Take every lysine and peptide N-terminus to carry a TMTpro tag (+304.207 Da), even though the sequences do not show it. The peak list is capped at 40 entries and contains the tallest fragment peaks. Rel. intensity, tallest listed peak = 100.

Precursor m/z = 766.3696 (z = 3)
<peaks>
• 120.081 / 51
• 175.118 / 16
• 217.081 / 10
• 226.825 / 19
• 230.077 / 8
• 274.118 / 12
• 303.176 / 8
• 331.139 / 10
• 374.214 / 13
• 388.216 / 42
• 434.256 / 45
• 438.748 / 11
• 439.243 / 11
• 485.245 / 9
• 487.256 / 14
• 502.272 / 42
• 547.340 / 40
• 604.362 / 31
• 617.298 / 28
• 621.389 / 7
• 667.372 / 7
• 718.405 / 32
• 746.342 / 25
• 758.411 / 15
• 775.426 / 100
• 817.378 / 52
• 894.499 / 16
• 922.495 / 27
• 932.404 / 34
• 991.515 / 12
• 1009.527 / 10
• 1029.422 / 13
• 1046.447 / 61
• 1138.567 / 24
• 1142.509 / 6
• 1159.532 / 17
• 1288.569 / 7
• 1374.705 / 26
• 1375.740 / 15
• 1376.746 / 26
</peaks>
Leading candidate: EIGNGFSELNDAEDQAQR [secure]
Formula: C89[13C]7H150N26[15N]2O37 | Theoretical neutral mass: 2296.0892 Da | Error: -1.0 ppm | Share of listed intensity explained: 77% | Cleavages seen: 17 of 17 | Residues the ladder does not order: none
Peak annotations:
  175.118 y1
  303.176 y2
  374.214 y3
  502.272 y4
  617.298 y5
  746.342 y6
  817.378 y7
  932.404 y8
  1046.447 y9
  1159.532 y10
  1288.569 y11
  434.256 b1
  547.340 b2
  604.362 b3
  718.405 b4
  775.426 b5
  922.495 b6
  1009.527 b7
  1138.567 b8
  485.245 y4-17
  1029.422 y9-17
  1142.509 y10-17
  991.515 b7-18
  894.499 a6
  217.081 int. SE
  230.077 int. ND
  120.081 immonium F

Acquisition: The protein sample was treated with trypsin for digestion. The data come from Orbitrap Fusion Lumos.